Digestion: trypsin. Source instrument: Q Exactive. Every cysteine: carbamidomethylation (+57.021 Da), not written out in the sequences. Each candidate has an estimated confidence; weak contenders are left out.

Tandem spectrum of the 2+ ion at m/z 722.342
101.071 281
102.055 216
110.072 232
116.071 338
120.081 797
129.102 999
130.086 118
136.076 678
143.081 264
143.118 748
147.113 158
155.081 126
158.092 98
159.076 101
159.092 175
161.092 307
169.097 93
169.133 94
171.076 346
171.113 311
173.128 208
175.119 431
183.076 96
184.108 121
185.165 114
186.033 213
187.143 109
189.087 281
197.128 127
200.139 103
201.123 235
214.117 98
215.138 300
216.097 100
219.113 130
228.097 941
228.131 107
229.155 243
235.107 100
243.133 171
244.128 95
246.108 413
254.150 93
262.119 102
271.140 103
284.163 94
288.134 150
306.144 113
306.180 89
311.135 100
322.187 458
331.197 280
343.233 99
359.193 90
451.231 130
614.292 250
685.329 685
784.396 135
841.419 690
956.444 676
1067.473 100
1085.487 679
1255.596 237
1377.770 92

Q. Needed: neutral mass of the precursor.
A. 1442.669 Da, the result of (m/z minus 1.00728) times 2.

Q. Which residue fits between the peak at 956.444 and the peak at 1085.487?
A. Gap of 129.043 observed, consistent with residue mass 129.043 for glutamate (E).

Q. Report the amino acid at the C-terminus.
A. Arginine (R)

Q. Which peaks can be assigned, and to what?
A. y1 +R (175.119); y2 +F (322.187); y3 +E (451.231); y4 +Y (614.292); y5 +A (685.329); y6 +V (784.396); y7 +G (841.419); y8 +D (956.444); y9 +E (1085.487); y11 +GL (1255.596); b2 +ST (189.087); b3 +G (246.108); b4 +L (359.193); y1-NH3 (158.092); y9-H2O (1067.473); b2-H2O (171.076); b3-H2O (228.097); a2 (161.092); a4 (331.197); internal-GL-CO (143.118); internal-TG (159.076); internal-GL (171.113); internal-LE-CO (215.138); internal-AY (235.107); internal-LE (243.133); immonium E (102.055); immonium F (120.081); immonium Y (136.076)

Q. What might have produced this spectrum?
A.
1) STGLEDGVAYEFR: very strong